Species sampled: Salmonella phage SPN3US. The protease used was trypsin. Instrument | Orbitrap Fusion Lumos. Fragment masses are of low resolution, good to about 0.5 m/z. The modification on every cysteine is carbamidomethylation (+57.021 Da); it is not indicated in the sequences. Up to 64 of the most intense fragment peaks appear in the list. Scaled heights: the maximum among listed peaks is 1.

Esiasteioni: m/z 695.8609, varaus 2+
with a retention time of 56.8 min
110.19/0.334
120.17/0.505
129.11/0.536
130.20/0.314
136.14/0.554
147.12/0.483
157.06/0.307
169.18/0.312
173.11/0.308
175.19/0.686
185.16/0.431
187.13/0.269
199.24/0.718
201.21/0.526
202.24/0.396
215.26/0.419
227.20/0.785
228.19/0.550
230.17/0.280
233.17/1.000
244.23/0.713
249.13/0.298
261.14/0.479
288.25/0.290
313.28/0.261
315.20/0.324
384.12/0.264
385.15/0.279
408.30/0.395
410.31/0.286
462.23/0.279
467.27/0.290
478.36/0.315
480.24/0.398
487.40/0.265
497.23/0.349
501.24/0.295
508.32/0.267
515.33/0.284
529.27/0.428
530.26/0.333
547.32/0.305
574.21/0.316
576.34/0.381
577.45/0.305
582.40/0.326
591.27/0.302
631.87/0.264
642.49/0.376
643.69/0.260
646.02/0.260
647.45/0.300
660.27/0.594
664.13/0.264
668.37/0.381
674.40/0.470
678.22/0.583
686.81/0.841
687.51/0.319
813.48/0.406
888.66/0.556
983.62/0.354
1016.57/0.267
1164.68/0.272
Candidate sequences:
#1 M[+15.9949]LFGLAQQGNAPK: 99%
Formula: C61H99N17O18S; Calculated monoisotopic mass: 1389.7075 Da; Precursor mass error: -0.2 ppm; Order not fixed by the main ion series: M1-L2, G4-L5, A6-N10
Interpreted peaks:
120.17 F immonium
129.11 y1-H2O
147.12 y1
233.17 a2
244.23 y2
261.14 b2
315.20 y3
408.30 b3
686.81 precursor-H2O 2+
813.48 y8
983.62 y10